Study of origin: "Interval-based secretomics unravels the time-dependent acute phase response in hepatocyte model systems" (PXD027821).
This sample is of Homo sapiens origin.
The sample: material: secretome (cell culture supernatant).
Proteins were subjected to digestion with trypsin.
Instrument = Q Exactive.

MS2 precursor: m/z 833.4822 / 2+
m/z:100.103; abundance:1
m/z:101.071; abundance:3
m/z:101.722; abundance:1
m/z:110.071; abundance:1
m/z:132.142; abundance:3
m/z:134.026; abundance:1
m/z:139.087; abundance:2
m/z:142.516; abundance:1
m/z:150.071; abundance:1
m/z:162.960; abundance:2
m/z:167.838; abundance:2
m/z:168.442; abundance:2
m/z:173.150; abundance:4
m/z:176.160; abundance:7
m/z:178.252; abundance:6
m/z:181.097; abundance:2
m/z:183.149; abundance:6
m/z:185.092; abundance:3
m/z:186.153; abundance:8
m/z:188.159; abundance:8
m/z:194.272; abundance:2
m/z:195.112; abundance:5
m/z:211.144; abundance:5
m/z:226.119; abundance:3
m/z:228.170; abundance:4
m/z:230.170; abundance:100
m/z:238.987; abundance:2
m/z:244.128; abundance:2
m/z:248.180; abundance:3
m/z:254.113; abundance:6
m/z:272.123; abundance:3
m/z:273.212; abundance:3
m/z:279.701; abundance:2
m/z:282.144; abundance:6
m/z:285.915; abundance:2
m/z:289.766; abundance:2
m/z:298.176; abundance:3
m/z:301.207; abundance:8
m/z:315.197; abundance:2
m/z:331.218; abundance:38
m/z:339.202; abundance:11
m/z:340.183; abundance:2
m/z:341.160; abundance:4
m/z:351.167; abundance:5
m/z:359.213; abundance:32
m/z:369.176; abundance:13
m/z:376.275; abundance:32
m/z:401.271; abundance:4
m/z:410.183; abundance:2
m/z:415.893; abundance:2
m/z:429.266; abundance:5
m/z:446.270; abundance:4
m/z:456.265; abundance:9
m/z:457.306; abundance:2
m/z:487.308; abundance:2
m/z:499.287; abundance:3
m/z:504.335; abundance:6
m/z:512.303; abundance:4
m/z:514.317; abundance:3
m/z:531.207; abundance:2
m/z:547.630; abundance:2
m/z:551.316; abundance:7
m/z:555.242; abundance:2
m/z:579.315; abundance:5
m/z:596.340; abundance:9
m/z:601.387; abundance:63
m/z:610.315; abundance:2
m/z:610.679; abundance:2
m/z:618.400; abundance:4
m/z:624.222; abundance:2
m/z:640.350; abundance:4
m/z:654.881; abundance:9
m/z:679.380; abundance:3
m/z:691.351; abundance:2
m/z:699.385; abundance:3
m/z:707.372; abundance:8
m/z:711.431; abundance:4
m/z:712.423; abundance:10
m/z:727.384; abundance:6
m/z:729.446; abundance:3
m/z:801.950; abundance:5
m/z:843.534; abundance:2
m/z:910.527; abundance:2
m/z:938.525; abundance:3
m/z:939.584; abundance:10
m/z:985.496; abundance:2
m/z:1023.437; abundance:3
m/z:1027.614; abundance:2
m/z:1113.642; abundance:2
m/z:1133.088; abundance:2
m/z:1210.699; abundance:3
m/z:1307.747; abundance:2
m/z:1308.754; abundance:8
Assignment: (+229.16)-EPPSSPLQPQK(+229.16), probability 99%
Theoretical neutral mass: 1664.9503 Da | Precursor error: -0.3 ppm | Bonds covered: 9 of 10 | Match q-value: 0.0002 | Source protein: La-related protein 4B (LARP4B, Q92615) | Organism: Homo sapiens | Neutral mass: 1664.950 Da
Peak annotations: 230.170 tag ion, 601.387 y3, 331.218 a1, 359.213 b1, 376.275 y1, 369.176 int(PPSS), 339.202 int(PLQ), 939.584 y6, 712.423 y4-NH3, 456.265 b2, 282.144 int(PPS), 254.113 int(PSS-H2O), 504.335 y2, 727.384 b5, 579.315 int(PPSSPL), 640.350 b4, 711.431 y4-H2O, 729.446 y4, 298.176 int(SPL), 699.385 a5, 272.123 int(PSS), 101.071 Imm-Q, 1210.699 y9, 1307.747 y10, 610.315 int(PSSPLQ), 1113.642 y8, 487.308 y2-NH3